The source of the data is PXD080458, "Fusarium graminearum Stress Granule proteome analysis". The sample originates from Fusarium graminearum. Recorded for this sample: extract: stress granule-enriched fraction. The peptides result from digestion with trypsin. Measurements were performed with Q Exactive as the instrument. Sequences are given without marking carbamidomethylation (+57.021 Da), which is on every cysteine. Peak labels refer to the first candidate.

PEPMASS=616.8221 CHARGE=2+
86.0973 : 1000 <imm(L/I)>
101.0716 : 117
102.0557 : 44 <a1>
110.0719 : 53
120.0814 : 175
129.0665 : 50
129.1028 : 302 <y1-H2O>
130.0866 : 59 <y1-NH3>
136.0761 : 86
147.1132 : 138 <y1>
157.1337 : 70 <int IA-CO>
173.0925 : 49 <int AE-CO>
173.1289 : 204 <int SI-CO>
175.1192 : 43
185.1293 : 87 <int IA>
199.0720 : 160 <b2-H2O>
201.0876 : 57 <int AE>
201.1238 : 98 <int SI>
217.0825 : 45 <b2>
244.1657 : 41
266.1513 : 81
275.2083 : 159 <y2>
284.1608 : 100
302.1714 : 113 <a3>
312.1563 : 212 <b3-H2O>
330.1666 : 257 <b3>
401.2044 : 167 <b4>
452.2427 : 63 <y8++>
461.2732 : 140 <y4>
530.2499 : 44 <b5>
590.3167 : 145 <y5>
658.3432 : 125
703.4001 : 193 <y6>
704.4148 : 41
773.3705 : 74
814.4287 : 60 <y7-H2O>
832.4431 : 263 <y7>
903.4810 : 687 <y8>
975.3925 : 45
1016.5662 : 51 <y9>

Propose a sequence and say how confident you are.
[Acetyl]-SSIAEIEGEKK
Match confidence: 99%

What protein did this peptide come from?
Tudor domain-containing protein (FUG_LOCUS771, A0A2H3FQH1, Gibberella zeae), residues 2 to 12.

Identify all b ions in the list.
b2, b3, b4 and b5.

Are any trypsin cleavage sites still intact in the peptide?
Number missed: 1, directly after K10.